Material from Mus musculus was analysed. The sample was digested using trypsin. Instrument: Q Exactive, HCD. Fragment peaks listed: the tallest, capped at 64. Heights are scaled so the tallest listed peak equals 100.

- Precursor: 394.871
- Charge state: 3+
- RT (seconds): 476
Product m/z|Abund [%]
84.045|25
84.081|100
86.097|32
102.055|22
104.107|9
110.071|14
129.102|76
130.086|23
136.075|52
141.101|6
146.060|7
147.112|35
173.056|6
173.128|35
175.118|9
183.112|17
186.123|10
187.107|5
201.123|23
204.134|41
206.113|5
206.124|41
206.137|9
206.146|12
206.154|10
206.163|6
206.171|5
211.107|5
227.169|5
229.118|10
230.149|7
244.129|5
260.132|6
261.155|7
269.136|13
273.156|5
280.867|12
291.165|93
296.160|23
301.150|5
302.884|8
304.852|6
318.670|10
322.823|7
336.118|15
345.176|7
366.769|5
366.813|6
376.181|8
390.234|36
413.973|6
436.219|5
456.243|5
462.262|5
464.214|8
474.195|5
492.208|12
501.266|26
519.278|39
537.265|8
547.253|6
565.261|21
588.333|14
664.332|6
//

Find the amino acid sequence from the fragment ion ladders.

The precursor at m/z 394.871 with charge 3+ has a neutral mass of 1181.591 Da.

y series, read from the C-terminus, starting from water plus a proton (19.018):
y1 147.112: +128.094 = K
y2 204.134: +57.022 = G
y3 291.165: +87.031 = S
y4 390.234: +99.069 = V
y5 519.278: +129.044 = E
Taking the last y ion from MH+ leaves 663.32 = a gap that this step does not resolve

b fragments, read from the N-terminus, starting with one proton (1.007):
b2 230.149: +229.142 = possibly K + T
b3 345.176: +115.027 = D
b5 565.261: +220.085 = possibly G + Y
b6 664.332: +99.071 = V

Reading, N- to C-terminus: (229.142 Da)D(220.085 Da)VEVSGK (unresolved stretches are given as masses).

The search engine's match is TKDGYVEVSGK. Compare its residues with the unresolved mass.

TK accounts for the 229.142 gap (calc. 229.143).
GY accounts for the 220.085 gap (calc. 220.085).
Total: 1181.593 Da calculated, 1181.591 Da from the precursor.

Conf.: very high, 99%
Assignments: y1 = 147.112; y2 = 204.134; y3 = 291.165; y4 = 390.234; y5 = 519.278; b2 = 230.149; b3 = 345.176; b5 = 565.261; b6 = 664.332; y1-H2O = 129.102; y1-NH3 = 130.086; y2-H2O = 186.123; y2-NH3 = 187.107; y3-H2O = 273.156; y5-H2O = 501.266; b5-H2O = 547.253; a5 = 537.265; internal-VSG = 244.129; internal-KDG = 301.150; internal-DGY = 336.118; internal-KDGY = 464.214; imm(E-H2O) = 84.045; imm(K-NH3) = 84.081; imm(E) = 102.055; imm(Y) = 136.075